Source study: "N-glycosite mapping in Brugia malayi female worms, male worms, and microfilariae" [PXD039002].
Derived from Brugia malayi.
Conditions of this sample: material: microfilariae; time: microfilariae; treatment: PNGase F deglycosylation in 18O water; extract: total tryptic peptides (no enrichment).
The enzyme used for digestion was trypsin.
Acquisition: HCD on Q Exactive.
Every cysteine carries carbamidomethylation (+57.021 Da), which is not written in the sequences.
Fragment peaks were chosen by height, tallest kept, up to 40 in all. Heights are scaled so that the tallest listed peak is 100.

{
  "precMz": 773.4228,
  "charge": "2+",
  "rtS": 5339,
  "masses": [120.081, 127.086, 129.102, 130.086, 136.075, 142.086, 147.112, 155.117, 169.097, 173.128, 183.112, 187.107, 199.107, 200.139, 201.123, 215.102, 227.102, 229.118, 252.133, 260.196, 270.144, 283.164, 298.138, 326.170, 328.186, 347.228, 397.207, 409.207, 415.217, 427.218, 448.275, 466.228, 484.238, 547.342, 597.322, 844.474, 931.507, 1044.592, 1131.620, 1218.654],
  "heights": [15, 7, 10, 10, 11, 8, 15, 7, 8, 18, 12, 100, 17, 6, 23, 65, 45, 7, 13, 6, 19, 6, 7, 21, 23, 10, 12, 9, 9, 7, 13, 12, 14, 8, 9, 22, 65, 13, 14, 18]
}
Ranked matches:
1. DVLSSISAPEVTSLK (confidence 0.99)
Chemical formula: C67H116N16O25 | Calculated monoisotopic mass: 1544.8298 Da | Precursor mass error: +0.8 ppm | Bonds covered: 11 of 14 | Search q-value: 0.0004 | Precursor neutral mass: 1544.831 Da | Order not fixed by the main ion series: D1-V2, A8-E10
Fragment assignments: 129.10 is y1-H2O, 130.09 is y1-NH3, 147.11 is y1, 169.10 is AP internal, 173.13 is LS-CO internal, 183.11 is LS-H2O internal, 187.11 is a2, 199.11 is PE-CO internal, 201.12 is LS internal, 215.10 is b2, 227.10 is PE internal, 229.12 is EV internal, 260.20 is y2, 298.14 is APE internal, 326.17 is PEV internal, 328.19 is b3, 347.23 is y3, 397.21 is b4-H2O, 415.22 is b4, 427.22 is PEVT internal, 448.28 is y4, 484.24 is b5-H2O, 547.34 is y5, 597.32 is b6-H2O, 844.47 is y8, 931.51 is y9, 1044.59 is y10, 1131.62 is y11, 1218.65 is y12